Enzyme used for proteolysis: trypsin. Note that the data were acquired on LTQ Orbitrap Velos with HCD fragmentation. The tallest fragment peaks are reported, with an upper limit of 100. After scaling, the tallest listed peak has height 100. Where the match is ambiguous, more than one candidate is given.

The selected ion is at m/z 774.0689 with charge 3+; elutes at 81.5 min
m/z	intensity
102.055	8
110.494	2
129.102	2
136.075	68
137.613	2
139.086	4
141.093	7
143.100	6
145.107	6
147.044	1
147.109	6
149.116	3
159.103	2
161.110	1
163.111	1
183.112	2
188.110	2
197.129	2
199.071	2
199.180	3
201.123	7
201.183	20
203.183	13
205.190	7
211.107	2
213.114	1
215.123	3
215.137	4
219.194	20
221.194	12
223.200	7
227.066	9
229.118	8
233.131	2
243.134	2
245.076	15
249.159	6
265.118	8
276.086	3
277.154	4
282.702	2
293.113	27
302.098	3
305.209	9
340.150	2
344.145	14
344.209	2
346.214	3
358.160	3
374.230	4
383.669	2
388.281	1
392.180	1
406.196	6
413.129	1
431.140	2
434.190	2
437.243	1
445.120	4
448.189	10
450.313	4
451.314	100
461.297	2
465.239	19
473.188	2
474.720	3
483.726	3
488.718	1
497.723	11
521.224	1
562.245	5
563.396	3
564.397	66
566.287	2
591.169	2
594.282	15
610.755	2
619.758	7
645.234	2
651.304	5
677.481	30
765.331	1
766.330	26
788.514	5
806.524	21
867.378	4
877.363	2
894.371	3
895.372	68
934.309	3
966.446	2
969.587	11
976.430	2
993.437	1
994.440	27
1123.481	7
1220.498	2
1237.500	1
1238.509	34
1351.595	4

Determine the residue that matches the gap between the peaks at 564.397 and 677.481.
Peak-to-peak difference 113.084; matches leucine or isoleucine (L/I), residue mass 113.084.

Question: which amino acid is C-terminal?
Lysine [K].

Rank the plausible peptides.
1) [iTRAQ8plex]-C[Carbamidomethyl]EGDEVEDLYELLK[iTRAQ8plex]	99%

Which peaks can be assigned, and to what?
102.055 imm E, 136.075 imm Y, 201.123 EV-CO internal, 211.107 EV-H2O internal, 215.137 EL-CO internal, 227.066 DE-H2O internal, 229.118 EV internal, 243.134 EL internal, 245.076 DE internal, 249.159 LY-CO internal, 265.118 YE-CO internal, 277.154 LY internal, 282.702 y2 2+, 293.113 YE internal, 302.098 EGD internal, 305.209 tag ion, 340.150 EVE-H2O internal, 344.145 DEV internal, 358.160 EVE internal, 392.180 DLY internal, 406.196 LYE internal, 431.140 EGDE internal, 437.243 a1, 451.314 y1, 465.239 b1, 473.188 DEVE internal, 521.224 EDLY internal, 564.397 y2, 566.287 a2, 594.282 b2, 651.304 b3, 677.481 y3, 766.330 b4, 788.514 y4-H2O, 806.524 y4, 867.378 a5, 877.363 b5-H2O, 895.372 b5, 966.446 a6, 969.587 y5, 976.430 b6-H2O, 994.440 b6, 1123.481 b7, 1220.498 b8-H2O, 1238.509 b8, 1351.595 b9

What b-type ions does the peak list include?
b1, b2, b3, b4, b5, b6, b7, b8 and b9.

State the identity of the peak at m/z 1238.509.
Peak at m/z 1238.509, assigned b8: the first 8 residues (CEGDEVED), charge 1+.

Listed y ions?
y1, y2, y3, y4 and y5.